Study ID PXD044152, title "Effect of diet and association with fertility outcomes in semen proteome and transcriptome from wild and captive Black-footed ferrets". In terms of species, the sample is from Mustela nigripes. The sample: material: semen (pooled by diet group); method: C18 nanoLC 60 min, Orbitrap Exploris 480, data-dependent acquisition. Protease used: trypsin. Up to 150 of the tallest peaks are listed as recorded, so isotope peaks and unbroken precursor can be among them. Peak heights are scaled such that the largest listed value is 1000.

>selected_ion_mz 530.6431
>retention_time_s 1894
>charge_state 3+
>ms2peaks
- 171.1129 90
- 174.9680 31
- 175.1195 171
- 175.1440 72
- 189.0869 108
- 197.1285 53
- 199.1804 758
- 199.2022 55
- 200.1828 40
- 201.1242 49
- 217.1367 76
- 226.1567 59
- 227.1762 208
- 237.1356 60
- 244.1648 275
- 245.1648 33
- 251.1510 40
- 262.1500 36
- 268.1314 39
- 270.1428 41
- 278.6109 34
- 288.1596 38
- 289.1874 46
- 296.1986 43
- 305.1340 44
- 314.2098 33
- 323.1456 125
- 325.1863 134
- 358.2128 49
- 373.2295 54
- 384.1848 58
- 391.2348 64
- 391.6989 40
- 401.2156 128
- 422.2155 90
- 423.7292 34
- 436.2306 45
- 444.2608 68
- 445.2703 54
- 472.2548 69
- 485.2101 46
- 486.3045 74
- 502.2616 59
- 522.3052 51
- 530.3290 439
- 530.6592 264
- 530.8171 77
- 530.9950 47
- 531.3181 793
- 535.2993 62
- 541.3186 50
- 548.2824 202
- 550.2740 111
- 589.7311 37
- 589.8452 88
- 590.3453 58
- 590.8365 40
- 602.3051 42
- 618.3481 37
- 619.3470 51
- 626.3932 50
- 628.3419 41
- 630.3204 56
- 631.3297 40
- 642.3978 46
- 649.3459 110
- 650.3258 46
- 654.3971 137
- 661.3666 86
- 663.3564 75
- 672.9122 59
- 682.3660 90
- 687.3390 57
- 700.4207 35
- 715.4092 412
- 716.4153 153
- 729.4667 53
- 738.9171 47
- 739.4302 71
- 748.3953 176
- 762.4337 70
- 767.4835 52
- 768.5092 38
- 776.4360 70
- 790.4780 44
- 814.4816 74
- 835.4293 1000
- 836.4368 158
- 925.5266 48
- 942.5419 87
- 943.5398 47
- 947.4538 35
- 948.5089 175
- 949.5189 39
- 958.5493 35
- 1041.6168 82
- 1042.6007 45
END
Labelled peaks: 199.1804 [a2] | 200.1828 [a2 13C] | 226.1567 [y2-H2O] | 227.1762 [b2] | 244.1648 [y2] | 296.1986 [int. VPV] | 323.1456 [int. GQH] | 325.1863 [int. QVP] | 358.2128 [y6^2+] | 391.2348 [y3] | 422.2155 [int. GQHV] | 436.2306 [int. LGQH] | 472.2548 [int. PVQF] | 502.2616 [y4-NH3] | 589.8452 [y10^2+] | 590.3453 [y10^2+ 13C] | 682.3660 [y12^2+] | 715.4092 [y6] | 716.4153 [y6 13C] | 738.9171 [y13^2+] | 776.4360 [b7] | 814.4816 [y7] | 925.5266 [y8-NH3] | 942.5419 [y8] | 943.5398 [y8 13C] | 1041.6168 [y9]
ID: LLGQHVQVPVQFPK (99%)
Mods: none
Chemical formula: C75H120N20O18
Theoretical neutral mass: 1588.9089 Da
Error: -0.9 ppm
Explained intensity: 32%
Bonds covered: 9 of 13
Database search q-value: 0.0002
Order taken from the database: G3-Q4, P9-Q11, P13-K14
Likely also present: KGVPLFPYGPSVGDR, charge 3, m/z 530.29; its peaks: 175.1195 [y1] | 630.3204 [y6] | 642.3978 [b6] | 687.3390 [y7] | 947.4538 [y9]